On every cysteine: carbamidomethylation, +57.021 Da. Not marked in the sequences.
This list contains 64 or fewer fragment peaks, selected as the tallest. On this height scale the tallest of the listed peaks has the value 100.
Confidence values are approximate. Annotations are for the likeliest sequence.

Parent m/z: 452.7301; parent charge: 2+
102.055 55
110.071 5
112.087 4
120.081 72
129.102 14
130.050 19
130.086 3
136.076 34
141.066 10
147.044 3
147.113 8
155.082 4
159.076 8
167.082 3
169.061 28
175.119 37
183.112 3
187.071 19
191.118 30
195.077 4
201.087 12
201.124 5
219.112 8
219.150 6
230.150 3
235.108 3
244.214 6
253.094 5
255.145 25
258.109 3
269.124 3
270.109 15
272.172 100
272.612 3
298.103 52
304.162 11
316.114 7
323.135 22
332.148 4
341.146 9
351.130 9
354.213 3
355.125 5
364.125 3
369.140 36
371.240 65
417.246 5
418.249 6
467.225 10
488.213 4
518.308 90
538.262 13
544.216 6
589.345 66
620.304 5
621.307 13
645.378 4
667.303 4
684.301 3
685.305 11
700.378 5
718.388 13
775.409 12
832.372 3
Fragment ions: 272.17: y2, 518.31: y4, 120.08: Imm-F, 589.35: y5, 371.24: y3, 102.06: a1, 298.10: b3-H2O, 175.12: y1, 369.14: b4-H2O, 191.12: AF-CO internal, 169.06: b2-H2O, 255.15: y2-NH3, 187.07: b2, 718.39: y6, 201.09: EA internal, 775.41: y7, 159.08: a2, 219.11: AF internal, 316.11: b3, 700.38: y6-H2O, 112.09: Imm-R-NH3, 354.21: y3-NH3, 258.11: GEA internal
Ranking:
1. EGEAFVPR - 99%
Mods: none; Calculated monoisotopic mass: 903.4450 Da; Precursor error: +0.7 ppm; Share of listed intensity explained: 71%; Bond coverage: 7 of 7; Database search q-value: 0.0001; Protein match: Uncharacterized protein (EHI_017690, C4M3F2); Taxon: Entamoeba histolytica; Measured neutral mass: 903.446 Da; Residues whose order the peaks leave open: none
Probable second peptide in the scan: YQHDFEAYER [z=3] - 304.16: y2, 467.23: y3, 538.26: y4, 544.22: b4, 667.30: y5

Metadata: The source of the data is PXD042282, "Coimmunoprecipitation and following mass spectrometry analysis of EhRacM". This one is from Entamoeba histolytica HM-1:IMSS. Sample details: strain: HM-1:IMSS; material: trophozoites; genotype: empty vector (pEhEx-HA mock); treatment: DSP crosslinking; medium: BIS medium; extract: anti-HA co-immunoprecipitation eluate. The protein sample was treated with trypsin for digestion. Acquisition was done on Orbitrap Fusion Lumos.